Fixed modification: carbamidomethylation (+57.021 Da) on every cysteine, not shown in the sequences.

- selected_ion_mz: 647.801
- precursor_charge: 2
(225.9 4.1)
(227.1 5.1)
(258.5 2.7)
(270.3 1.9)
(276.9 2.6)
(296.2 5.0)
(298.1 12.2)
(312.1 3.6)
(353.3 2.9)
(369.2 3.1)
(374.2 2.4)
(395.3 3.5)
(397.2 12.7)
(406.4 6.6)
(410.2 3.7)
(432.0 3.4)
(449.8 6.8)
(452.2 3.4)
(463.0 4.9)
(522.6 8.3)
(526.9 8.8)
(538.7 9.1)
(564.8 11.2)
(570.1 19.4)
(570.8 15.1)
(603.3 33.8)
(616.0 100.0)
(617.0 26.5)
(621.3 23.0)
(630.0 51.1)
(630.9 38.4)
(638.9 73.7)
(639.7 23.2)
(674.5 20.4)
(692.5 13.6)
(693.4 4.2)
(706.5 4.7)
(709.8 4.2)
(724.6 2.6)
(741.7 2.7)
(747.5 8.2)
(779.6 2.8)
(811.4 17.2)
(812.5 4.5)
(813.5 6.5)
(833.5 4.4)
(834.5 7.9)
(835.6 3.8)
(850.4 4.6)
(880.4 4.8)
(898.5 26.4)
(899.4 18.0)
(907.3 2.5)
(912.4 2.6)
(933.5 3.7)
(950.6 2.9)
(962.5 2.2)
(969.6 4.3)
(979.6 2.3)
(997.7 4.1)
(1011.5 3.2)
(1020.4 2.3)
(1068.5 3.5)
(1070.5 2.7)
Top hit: (+26)-EAAVSHAGSM(ox)HR
P(correct): 0.90
Share of listed intensity explained: 40% | Cleavages seen: 7 of 11
Interpreted peaks: 227.1 [b2] | 270.3 [a3] | 298.1 [b3] | 312.1 [y2] | 369.2 [a4] | 397.2 [b4] | 449.8 [y8 2+] | 603.3 [y5] | 621.3 [b6] | 638.9 [precursor-H2O 2+] | 674.5 [y6 or b7-H2O] | 692.5 [b7] | 693.4 [b7 isotope] | 811.4 [y7] | 812.5 [y7 isotope] | 880.4 [y8-H2O] | 898.5 [y8] | 899.4 [y8 isotope] | 979.6 [y9-H2O] | 1068.5 [y10]

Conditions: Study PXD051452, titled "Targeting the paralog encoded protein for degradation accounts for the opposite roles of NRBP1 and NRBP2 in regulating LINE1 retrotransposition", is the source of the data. Biological source: Homo sapiens. Sample details: strain: MCF-7; material: cells; extract: immunoprecipitate, in-gel trypsin digest. The protease here was trypsin. The fragment scans are low resolution (about ±0.5 m/z).